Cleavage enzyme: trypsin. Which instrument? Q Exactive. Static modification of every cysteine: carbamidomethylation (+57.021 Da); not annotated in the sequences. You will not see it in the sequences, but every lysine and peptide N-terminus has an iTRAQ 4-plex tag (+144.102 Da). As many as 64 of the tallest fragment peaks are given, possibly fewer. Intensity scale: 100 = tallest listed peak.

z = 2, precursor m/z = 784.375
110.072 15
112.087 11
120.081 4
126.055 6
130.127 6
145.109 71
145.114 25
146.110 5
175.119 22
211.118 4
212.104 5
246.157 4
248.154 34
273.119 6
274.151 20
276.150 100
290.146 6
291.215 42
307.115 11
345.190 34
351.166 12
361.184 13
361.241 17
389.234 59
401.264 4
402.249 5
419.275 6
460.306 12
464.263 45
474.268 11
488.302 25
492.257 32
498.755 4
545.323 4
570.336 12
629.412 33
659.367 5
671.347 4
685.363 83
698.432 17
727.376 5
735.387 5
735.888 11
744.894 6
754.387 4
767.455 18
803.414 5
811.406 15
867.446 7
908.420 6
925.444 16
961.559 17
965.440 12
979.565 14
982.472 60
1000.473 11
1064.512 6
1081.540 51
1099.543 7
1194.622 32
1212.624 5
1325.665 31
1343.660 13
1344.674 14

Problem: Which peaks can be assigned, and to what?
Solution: b1 at 276.150, y6 at 685.363, intact tag at 145.109, y10-98 at 982.472, b2 at 389.234, y11-98 at 1081.540, a1 at 248.154, y12-98 at 1194.622, b3 at 488.302, a2 at 361.241, y9-98 at 925.444, y8-98 at 811.406, y3 at 361.184, a3 at 460.306, y4 at 474.268, R-17 immonium at 112.087, y2 at 290.146, y2-17 at 273.119, prec-98^2 at 735.387, int. PN at 212.104, b5 at 659.367, intact tag isotope at 146.110, b4 at 545.323, y7-98 at 754.387

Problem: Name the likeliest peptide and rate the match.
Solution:
* MIVGNGS[Phospho]PNLARD [near certain]

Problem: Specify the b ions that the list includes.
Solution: b1, b2, b3, b4 and b5.

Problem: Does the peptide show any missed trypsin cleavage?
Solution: The count is 1, after R12.

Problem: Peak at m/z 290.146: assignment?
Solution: Assignment for m/z 290.146: y2, i.e. the last 2 residues (RD), charge 1+.

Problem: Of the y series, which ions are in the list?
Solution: y2, y3, y4 and y6.